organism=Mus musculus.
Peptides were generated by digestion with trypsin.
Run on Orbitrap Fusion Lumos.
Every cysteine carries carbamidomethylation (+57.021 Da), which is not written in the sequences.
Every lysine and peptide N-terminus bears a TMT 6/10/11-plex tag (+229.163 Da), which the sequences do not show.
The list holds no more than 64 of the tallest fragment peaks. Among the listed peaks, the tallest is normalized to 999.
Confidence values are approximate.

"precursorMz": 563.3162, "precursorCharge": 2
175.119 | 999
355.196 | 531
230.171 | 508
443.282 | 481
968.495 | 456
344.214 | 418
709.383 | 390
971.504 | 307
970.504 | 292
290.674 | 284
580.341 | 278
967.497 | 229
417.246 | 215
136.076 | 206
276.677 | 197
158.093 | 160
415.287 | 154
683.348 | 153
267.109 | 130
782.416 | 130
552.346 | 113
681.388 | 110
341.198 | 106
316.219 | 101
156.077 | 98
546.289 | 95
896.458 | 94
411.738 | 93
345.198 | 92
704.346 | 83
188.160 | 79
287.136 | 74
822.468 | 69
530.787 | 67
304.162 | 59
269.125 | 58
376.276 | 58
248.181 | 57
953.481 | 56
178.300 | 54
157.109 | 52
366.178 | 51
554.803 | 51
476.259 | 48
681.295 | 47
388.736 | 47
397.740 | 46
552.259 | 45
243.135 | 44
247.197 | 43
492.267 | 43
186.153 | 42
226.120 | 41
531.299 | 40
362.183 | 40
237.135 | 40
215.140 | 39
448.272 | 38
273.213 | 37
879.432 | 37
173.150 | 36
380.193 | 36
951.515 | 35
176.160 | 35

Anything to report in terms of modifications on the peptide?
No, there is none to report.

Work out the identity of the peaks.
y1 +R = 175.119, y2 +E = 304.162, y3 +L = 417.246, y4 +E = 546.289, y5 +H = 683.348, y6 +V = 782.416, b1 +N = 344.214, b2 +V = 443.282, b3 +H = 580.341, b4 +E = 709.383, b4(2+) = 355.196, b5 +L = 822.468, b5(2+) = 411.738, b6 +E = 951.515, b6(2+) = 476.259, y1-H2O = 157.109, y1-NH3 = 158.093, y2-NH3 = 287.136, a1 = 316.219, a2 = 415.287, a3 = 552.346, a4 = 681.388, parent-NH3(2+) = 554.803, internal EL-CO = 215.140, internal VH = 237.135, internal EL = 243.135, internal HE = 267.109, internal HEL-H2O = 362.183, internal VHE = 366.178, internal HEL = 380.193, tag ion = 230.171

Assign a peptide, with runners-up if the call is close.
NVHELER
Posterior probability: 99%

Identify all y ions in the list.
y1, y2, y3, y4, y5 and y6.

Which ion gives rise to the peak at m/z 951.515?
m/z 951.515 is due to b6, that is, the first 6 residues (NVHELE), charge 1+.